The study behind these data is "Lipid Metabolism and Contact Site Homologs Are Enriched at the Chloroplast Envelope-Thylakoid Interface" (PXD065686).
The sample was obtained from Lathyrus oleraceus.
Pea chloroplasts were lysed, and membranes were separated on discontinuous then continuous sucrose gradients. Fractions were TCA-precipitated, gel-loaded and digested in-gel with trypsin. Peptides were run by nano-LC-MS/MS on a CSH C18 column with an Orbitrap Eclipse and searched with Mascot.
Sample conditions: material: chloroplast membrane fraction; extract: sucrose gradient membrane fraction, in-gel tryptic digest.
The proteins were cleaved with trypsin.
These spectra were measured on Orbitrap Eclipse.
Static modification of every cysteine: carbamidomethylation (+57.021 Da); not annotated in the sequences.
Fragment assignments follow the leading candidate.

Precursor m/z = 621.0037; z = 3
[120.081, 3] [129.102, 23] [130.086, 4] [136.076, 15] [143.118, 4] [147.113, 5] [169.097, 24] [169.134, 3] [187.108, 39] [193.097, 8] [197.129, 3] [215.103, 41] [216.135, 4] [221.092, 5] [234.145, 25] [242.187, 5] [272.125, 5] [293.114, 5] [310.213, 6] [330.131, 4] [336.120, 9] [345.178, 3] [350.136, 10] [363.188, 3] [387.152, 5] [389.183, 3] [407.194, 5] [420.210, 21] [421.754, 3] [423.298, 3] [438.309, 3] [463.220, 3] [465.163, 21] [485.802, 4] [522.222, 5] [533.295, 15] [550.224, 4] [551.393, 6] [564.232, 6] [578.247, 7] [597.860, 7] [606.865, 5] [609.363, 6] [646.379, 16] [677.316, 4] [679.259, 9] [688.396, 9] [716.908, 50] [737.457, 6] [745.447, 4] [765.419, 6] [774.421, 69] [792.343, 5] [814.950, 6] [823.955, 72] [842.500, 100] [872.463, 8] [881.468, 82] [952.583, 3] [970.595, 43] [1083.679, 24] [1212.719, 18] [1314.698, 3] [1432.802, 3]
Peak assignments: 129.102 (y1-H2O) | 130.086 (y1-NH3) | 136.076 (immonium Y) | 147.113 (y1) | 169.134 (int(PV-CO)) | 187.108 (a2) | 193.097 (int(GY-CO)) | 197.129 (int(PV)) | 215.103 (b2) | 216.135 (y2-H2O) | 221.092 (int(GY)) | 234.145 (y2) | 242.187 (int(IK)) | 272.125 (int(VDG)) | 293.114 (int(YE)) | 310.213 (int(PVL)) | 330.131 (int(DVD)) | 336.120 (int(DGY)) | 345.178 (y3-H2O) | 350.136 (int(GYE)) | 363.188 (y3) | 387.152 (int(DVDG)) | 420.210 (y4) | 421.754 (y8++) | 423.298 (int(PVLL)) | 438.309 (int(IKPV)) | 463.220 (int(GYEI)) | 465.163 (int(DGYE)) | 485.802 (y9++) | 533.295 (y5) | 597.860 (y11-H2O++) | 606.865 (y11++) | 609.363 (int(PVLLGE)) | 646.379 (y6) | 688.396 (y12++) | 716.908 (y13++) | 745.447 (y7) | 765.419 (y14-H2O++) | 774.421 (y14++) | 814.950 (y15-H2O++) | 823.955 (y15++) | 842.500 (y8) | 872.463 (y16-H2O++) | 881.468 (y16++) | 952.583 (y9-H2O) | 970.595 (y9) | 1083.679 (y10) | 1212.719 (y11) | 1432.802 (y13)
Suggested sequence: VDVDGYEIKPVLLGESK
Estimated probability: 99%
Bonds covered: 16 of 16; Taxon: Pisum sativum; Precursor neutral mass: 1859.989 Da; Order not shown by the fragments: none